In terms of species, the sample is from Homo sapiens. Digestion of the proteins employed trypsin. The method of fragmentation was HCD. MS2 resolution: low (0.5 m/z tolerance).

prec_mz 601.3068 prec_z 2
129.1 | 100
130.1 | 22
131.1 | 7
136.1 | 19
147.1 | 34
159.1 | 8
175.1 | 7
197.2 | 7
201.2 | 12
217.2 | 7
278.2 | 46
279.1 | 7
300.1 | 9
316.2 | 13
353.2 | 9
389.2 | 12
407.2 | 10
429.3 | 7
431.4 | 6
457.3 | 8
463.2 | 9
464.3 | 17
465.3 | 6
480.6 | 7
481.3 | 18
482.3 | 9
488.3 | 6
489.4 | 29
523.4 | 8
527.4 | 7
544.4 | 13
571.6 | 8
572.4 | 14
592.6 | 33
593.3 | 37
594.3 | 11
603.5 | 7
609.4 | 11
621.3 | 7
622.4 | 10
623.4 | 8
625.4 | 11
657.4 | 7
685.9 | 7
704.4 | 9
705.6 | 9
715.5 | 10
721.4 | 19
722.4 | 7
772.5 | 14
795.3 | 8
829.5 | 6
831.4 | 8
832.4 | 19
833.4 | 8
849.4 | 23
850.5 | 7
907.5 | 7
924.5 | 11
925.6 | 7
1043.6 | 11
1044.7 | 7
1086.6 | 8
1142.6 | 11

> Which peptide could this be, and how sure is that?
(pyro)-QLKQQWEMK [99%]

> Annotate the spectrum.
129.1 -> y1-H2O, 278.2 -> y2, 593.3 -> y4, 147.1 -> y1, 592.6 -> precursor-H2O 2+, 489.4 -> y7 2+, 849.4 -> y6, 832.4 -> y6-NH3, 721.4 -> y5, 481.3 -> b4, 464.3 -> b4-NH3, 389.2 -> y3-H2O, 594.3 -> y4 M+1, 924.5 -> b7, 609.4 -> b5, 407.2 -> y3, 704.4 -> y5-NH3, 353.2 -> b3, 831.4 -> y6-H2O, 833.4 -> y6-NH3 M+1, 795.3 -> b6, 159.1 -> W immonium, 722.4 -> y5 M+1, 197.2 -> a2, 850.5 -> y6 M+1, 925.6 -> b7 M+1, 907.5 -> b7-NH3, 465.3 -> b4-NH3 M+1

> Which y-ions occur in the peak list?
y1, y2, y3, y4, y5, y6 and y7.

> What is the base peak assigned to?
m/z 129.1 is due to y1-H2O, that is, the last residue (K), charge 1+ after loss of water.